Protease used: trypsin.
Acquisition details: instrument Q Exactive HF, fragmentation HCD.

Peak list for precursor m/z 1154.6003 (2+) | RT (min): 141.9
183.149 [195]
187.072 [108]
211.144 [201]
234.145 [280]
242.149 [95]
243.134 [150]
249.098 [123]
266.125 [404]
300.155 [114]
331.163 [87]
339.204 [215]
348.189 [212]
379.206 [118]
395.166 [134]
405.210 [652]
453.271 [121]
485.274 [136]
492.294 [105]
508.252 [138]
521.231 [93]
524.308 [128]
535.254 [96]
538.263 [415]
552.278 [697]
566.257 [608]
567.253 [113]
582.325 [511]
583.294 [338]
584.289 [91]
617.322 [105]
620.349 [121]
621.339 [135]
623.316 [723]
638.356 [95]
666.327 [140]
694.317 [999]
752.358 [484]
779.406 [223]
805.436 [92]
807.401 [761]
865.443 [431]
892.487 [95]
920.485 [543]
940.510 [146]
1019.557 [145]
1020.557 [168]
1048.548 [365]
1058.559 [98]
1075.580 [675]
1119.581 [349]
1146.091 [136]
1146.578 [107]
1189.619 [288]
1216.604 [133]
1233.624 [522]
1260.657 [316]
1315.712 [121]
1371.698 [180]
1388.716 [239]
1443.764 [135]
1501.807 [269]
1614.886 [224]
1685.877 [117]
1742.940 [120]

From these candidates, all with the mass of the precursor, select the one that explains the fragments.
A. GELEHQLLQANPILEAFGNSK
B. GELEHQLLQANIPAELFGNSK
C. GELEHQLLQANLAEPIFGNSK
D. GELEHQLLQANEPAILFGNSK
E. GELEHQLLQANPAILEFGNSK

A
The b and y ion matches total 26 for A, 24 for B, 22 for C, 22 for D and 22 for E.

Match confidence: 0.99
Identified fragments: 694.317 (b6) | 807.401 (b7) | 623.316 (y6) | 552.278 (y5) | 1075.580 (y10) | 405.210 (y4) | 566.257 (b5) | 920.485 (b8) | 1233.624 (b11) | 752.358 (y7) | 865.443 (y8) | 538.263 (a5) | 266.125 (internal HQ) | 1048.548 (b9) | 1119.581 (b10) | 1260.657 (y12) | 1189.619 (y11) | 234.145 (y2) | 1501.807 (y14) | 1388.716 (y13) | 1614.886 (y15) | 779.406 (a7) | 348.189 (y3) | 211.144 (internal PI) | 183.149 (internal PI-CO) | 1371.698 (y13-NH3) | 243.134 (internal EL) | 940.510 (y17(2+)) | 508.252 (internal LEHQ) | 1146.091 (p-NH3(2+)) | 1443.764 (b13) | 395.166 (internal EHQ) | 1216.604 (b11-NH3) | 524.308 (internal PILEA) | 453.271 (internal PILE) | 1742.940 (y16) | 379.206 (internal HQL) | 1685.877 (b15) | 300.155 (b3) | 187.072 (b2) | 492.294 (internal HQLL) | 1058.559 (y10-NH3) | 535.254 (y5-NH3) | 242.149 (internal QL) | 892.487 (a8) | 331.163 (y3-NH3)